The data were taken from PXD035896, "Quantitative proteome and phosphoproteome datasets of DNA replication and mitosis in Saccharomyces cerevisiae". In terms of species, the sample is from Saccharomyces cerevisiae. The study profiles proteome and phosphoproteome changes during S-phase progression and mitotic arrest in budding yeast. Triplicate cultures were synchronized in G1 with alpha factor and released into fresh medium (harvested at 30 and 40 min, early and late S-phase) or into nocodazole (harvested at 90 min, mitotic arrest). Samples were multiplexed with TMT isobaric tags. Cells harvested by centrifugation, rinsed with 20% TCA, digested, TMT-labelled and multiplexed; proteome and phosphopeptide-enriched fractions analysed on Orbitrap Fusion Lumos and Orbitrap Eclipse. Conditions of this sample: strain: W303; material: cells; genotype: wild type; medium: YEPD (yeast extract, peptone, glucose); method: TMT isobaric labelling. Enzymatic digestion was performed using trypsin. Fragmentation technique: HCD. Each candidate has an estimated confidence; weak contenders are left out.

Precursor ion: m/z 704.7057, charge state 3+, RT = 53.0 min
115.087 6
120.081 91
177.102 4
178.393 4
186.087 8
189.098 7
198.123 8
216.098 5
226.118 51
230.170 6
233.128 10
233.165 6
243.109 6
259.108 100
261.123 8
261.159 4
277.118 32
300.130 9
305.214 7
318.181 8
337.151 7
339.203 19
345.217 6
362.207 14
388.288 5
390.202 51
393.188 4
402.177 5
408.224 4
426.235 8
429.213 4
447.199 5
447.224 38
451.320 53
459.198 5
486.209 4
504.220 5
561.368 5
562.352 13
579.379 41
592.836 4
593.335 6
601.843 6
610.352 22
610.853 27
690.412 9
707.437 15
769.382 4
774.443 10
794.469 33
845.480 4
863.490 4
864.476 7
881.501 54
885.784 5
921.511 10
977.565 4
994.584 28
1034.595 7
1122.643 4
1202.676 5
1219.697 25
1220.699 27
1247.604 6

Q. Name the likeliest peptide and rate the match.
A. (ac)-SFLGFGGGQPQLSSQQK(tmtpro) - 99%

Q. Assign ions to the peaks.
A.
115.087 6 ?
120.081 91 imm F
177.102 4 ?
178.393 4 ?
186.087 8 internal-GQ
189.098 7 ?
198.123 8 internal-QP-CO
216.098 5 internal-SQ
226.118 51 internal-QP
230.170 6 ?
233.128 10 ?
233.165 6 internal-FL-CO
243.109 6 internal-GGQ
259.108 100 b2-H2O
261.123 8 ?
261.159 4 internal-FL
277.118 32 b2
300.130 9 internal-GGGQ
305.214 7 whole tag
318.181 8 internal-FLG
337.151 7 ?
339.203 19 internal-PQL
345.217 6 ?
362.207 14 a3
388.288 5 ?
390.202 51 b3
393.188 4 ?
402.177 5 ?
408.224 4 ?
426.235 8 internal-PQLS
429.213 4 b4-H2O
447.199 5 ?
447.224 38 b4
451.320 53 y1
459.198 5 ?
486.209 4 ?
504.220 5 ?
561.368 5 y2-H2O
562.352 13 y2-NH3
579.379 41 y2
592.836 4 ?
593.335 6 ?
601.843 6 y8-NH3++
610.352 22 y8++
610.853 27 y8++ isotope
690.412 9 y3-NH3
707.437 15 y3
769.382 4 ?
774.443 10 ?
794.469 33 y4
845.480 4 ?
863.490 4 y5-H2O
864.476 7 y5-NH3
881.501 54 y5
885.784 5 ?
921.511 10 ?
977.565 4 y6-NH3
994.584 28 y6
1034.595 7 ?
1122.643 4 y7
1202.676 5 y8-NH3
1219.697 25 y8
1220.699 27 y8 isotope
1247.604 6 ?